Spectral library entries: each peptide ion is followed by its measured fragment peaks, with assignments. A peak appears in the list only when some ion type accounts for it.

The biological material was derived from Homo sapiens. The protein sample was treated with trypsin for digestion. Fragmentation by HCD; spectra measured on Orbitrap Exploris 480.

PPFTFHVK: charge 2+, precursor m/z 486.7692
120.081[680] F immonium;
129.102[630] y(1)-H2O+;
130.086[434] y(1)-NH3+;
147.113[999] y(1)+;
246.181[269] y(2)+;
364.182[250] b(6)++;
438.242[719] y(7)++;
631.357[234] y(5)+;
727.358[352] b(6)+;
778.426[360] y(6)+;
875.477[632] y(7)+
Confidence: 99%

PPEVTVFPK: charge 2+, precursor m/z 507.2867
120.081[999] F immonium;
129.102[373] y(1)-H2O+;
130.086[165] y(1)-NH3+;
147.113[358] y(1)+;
226.155[201] y(2)-H2O+;
244.166[614] y(2)+;
326.171[131] int(PEV);
458.761[763] y(8)++;
524.269[150] b(5)+;
623.339[327] b(6)+;
690.419[166] y(6)+;
770.409[187] b(7)+;
916.514[324] y(8)+
Confidence: 99%